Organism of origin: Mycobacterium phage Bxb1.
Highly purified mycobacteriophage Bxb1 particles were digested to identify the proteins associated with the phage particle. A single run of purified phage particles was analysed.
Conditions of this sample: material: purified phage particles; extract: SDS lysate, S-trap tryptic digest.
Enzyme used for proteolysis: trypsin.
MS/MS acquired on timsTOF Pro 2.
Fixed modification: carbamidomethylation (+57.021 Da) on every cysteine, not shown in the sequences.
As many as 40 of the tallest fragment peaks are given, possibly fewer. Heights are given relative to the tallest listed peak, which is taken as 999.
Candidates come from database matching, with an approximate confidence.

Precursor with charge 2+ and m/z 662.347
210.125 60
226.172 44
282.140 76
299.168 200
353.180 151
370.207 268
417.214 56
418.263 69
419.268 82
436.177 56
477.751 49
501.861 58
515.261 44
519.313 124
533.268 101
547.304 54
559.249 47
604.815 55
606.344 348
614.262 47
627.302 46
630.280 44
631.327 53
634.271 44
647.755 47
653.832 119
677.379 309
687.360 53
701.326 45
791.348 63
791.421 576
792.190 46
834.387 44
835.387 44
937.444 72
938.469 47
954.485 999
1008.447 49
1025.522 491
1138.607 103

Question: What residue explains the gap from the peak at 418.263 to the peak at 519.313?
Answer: A residue mass of 101.048, that of threonine (T), matches the observed gap of 101.050.

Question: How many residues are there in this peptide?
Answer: It contains 13 residues.

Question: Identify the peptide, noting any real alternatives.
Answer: ANIAYNASTATVK
Confidence: 0.99

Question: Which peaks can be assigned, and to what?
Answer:
- 282.140: b3-NH3
- 299.168: b3
- 353.180: b4-NH3
- 370.207: b4
- 418.263: y4
- 477.751: y9++
- 515.261: b5-H2O
- 519.313: y5
- 533.268: b5
- 606.344: y6
- 630.280: b6-NH3
- 653.832: parent-NH3++
- 677.379: y7
- 701.326: b7-NH3
- 791.421: y8
- 954.485: y9
- 1025.522: y10
- 1138.607: y11

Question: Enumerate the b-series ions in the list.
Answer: b3, b4 and b5.

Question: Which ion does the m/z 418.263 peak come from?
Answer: For m/z 418.263, the assignment is y4: the last 4 residues (ATVK), charge 1+.

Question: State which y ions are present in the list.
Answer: y4, y5, y6, y7, y8, y9, y10 and y11.

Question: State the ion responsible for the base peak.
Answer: The ion observed at m/z 954.485 is y9. It represents the last 9 residues (YNASTATVK), charge 1+.